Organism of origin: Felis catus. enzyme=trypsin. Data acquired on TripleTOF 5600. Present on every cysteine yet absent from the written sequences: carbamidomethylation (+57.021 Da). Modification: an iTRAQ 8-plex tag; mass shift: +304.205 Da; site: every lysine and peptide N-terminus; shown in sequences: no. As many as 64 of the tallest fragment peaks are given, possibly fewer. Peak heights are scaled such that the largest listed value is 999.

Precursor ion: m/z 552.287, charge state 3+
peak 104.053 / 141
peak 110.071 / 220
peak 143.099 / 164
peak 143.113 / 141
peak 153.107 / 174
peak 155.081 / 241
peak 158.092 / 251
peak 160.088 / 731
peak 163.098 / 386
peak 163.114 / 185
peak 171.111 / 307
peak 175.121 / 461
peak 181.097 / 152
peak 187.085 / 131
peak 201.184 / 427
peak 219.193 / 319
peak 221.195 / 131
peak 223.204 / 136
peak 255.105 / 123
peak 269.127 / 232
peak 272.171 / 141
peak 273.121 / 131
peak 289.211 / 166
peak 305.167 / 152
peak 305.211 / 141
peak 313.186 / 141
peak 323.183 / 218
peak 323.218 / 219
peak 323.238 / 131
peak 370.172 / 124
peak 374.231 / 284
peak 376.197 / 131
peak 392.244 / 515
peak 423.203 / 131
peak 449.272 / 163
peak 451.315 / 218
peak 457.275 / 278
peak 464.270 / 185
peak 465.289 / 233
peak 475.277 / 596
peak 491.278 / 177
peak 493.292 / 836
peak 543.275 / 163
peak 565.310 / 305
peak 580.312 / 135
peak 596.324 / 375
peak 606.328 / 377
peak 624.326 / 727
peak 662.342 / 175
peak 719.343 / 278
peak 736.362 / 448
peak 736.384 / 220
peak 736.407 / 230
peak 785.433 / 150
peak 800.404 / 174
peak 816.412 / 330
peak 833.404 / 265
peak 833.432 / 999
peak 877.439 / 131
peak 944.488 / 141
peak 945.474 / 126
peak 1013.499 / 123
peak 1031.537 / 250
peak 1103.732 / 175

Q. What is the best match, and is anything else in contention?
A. STMPTPGNTAAFR (prob. 99%)

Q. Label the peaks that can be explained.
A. 104.05 is imm M; 155.08 is int. PG; 158.09 is y(1)-NH3; 175.12 is y(1); 269.13 is int. PGN; 273.12 is int. GNT; 305.17 is y(2)-NH3; 370.17 is int. TPGN; 376.20 is y(3)-NH3; 392.24 is b(1); 464.27 is y(4); 465.29 is a(2); 475.28 is b(2)-H2O; 493.29 is b(2); 565.31 is y(5); 606.33 is b(3)-H2O; 624.33 is b(3); 662.34 is y(6)-NH3; 719.34 is y(7)-NH3; 736.38 is y(7); 816.41 is y(8)-NH3; 833.43 is y(8); 1013.50 is y(10)-H2O; 1031.54 is y(10)

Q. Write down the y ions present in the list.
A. y1, y4, y5, y7, y8 and y10.

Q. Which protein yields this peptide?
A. Conserved oligomeric Golgi complex subunit 5 (COG5, A0ABI7XAK5), residues 284 to 296.

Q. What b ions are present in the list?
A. b1, b2 and b3.

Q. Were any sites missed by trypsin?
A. None.